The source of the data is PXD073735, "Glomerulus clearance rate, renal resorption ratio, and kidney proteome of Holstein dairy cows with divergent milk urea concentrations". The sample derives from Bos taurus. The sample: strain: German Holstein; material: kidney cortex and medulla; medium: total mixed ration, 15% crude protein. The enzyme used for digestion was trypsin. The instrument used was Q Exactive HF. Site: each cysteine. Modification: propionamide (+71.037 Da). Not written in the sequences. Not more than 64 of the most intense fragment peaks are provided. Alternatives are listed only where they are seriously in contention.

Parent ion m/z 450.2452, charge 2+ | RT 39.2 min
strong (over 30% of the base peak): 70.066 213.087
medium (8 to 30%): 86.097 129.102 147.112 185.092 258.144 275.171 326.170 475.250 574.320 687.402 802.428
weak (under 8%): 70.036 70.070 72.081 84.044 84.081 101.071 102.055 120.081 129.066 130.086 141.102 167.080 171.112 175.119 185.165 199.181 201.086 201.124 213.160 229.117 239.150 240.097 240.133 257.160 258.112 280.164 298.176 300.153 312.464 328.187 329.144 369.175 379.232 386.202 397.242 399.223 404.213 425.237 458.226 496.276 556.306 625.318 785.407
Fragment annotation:
| m/z | ion |
|---|---|
| 147.11 | y1 |
| 275.17 | y2 |
| 404.21 | y3 |
| 475.25 | y4 |
| 574.32 | y5 |
| 687.40 | y6 |
| 802.43 | y7 |
| 213.09 | b2 |
| 326.17 | b3 |
| 425.24 | b4 |
| 496.28 | b5 |
| 625.32 | b6 |
| 129.10 | y1-H2O |
| 130.09 | y1-NH3 |
| 257.16 | y2-H2O |
| 258.14 | y2-NH3 |
| 386.20 | y3-H2O |
| 458.23 | y4-NH3 |
| 556.31 | y5-H2O |
| 785.41 | y7-NH3 |
| 185.09 | a2 |
| 298.18 | a3 |
| 397.24 | a4 |
| 171.11 | internal VA |
| 185.17 | internal IV-CO |
| 201.09 | internal AE |
| 201.12 | internal DI-CO |
| 213.16 | internal IV |
| 229.12 | internal DI |
| 300.15 | internal VAE |
| 328.19 | internal DIV |
| 329.14 | internal AEQ |
| 399.22 | internal DIVA |
| 70.07 | imm P |
| 72.08 | imm V |
| 84.04 | imm E-H2O |
| 84.08 | imm K-NH3 |
| 86.10 | imm L/I |
| 101.07 | imm Q |
| 102.06 | imm E |
Proposed peptide: PDIVAEQK 99%
Modified residues: none; Chemical formula: C39H66N10O14; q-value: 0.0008; Protein match: NAD(P)H dehydrogenase [quinone] 1 (NQO1, A0AAA9TJ11); Protein positions: 118-125; Species: Bos taurus; Peptide ends: one end was not made by the enzyme